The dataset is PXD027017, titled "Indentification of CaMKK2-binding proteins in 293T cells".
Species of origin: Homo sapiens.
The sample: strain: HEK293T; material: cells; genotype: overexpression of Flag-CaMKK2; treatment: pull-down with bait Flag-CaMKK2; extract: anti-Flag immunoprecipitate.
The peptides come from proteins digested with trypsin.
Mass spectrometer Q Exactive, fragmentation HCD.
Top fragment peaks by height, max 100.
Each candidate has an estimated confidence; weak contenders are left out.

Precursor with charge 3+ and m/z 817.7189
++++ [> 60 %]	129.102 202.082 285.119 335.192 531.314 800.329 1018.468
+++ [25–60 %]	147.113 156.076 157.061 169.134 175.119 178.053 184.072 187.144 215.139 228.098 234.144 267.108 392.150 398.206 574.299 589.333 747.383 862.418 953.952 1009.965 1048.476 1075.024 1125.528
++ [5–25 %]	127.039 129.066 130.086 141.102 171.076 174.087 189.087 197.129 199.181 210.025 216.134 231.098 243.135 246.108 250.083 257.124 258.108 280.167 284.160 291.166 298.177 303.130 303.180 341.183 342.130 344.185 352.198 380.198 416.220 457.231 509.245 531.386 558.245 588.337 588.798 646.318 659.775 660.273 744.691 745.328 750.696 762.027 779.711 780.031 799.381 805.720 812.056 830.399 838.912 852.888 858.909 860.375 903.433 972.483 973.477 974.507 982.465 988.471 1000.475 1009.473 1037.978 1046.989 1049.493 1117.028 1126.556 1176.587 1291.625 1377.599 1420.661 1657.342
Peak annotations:
* 129.102 = y1-H2O
* 130.086 = y1-NH3
* 147.113 = y1
* 169.134 = internal PV-CO
* 171.076 = internal ST-H2O
* 174.087 = a2
* 184.072 = b2-H2O
* 187.144 = internal TI-CO
* 189.087 = internal ST
* 197.129 = internal PV
* 202.082 = b2
* 215.139 = internal TI
* 216.134 = y2-H2O
* 231.098 = internal ET
* 234.144 = y2
* 243.135 = internal IE
* 258.108 = internal EQ
* 280.167 = internal PVT-H2O
* 285.119 = b3-H2O
* 298.177 = internal PVT
* 303.130 = b3
* 335.192 = y3
* 344.185 = internal TIE
* 398.206 = b4-H2O
* 416.220 = b4
* 531.314 = y5
* 588.798 = y11 2+
* 747.383 = y7
* 750.696 = y20 3+
* 812.056 = parent-NH3 3+
* 830.399 = y15-NH3 2+
* 838.912 = y15 2+
* 852.888 = b15 2+
* 862.418 = y8
* 903.433 = y16 2+
* 953.952 = y17 2+
* 1009.473 = y18-H2O 2+
* 1009.965 = y18-NH3 2+
* 1018.468 = y18 2+
* 1048.476 = y10
* 1075.024 = y19 2+
* 1117.028 = y20-NH3 2+
* 1125.528 = y20 2+
* 1176.587 = y11
* 1291.625 = y12
* 1420.661 = y13
Call: [+57.0215]-GSTIETEQKEDKGEDSEPVTSK
Reliability: 0.70
Neutral mass: 2450.135 Da